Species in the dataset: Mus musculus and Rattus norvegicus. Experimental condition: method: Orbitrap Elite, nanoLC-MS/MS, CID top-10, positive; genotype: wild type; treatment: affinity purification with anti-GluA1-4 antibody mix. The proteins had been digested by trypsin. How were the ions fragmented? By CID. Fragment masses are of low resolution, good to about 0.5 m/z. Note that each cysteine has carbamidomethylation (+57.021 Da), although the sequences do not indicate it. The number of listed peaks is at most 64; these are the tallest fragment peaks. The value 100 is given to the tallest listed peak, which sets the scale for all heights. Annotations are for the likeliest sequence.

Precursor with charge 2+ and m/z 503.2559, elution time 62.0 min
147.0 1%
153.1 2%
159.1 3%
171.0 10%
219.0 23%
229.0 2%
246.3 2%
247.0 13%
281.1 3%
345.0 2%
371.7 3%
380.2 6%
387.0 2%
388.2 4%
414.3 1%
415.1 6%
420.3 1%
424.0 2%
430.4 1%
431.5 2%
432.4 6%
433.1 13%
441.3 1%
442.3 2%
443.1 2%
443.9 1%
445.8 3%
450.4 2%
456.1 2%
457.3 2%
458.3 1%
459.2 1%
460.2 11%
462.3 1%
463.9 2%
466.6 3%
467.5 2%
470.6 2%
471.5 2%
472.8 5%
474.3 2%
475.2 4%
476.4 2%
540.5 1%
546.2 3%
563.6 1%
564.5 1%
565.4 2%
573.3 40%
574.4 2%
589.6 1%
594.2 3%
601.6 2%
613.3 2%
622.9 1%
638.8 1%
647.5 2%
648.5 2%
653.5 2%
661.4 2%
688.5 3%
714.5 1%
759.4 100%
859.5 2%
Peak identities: y4 (460.2); y5 (573.3); y6 (759.4); y6^2 (380.2); y7^2 (445.8); b2 (247.0); b3 (433.1); b4 (546.2); b3-H2O (415.1); a2 (219.0); imm W (159.1); y5 iso1 (574.4)
Candidate: DMWLS[Formyl]VVK 90%
Mods: formylation on S5; Share of listed intensity explained: 67%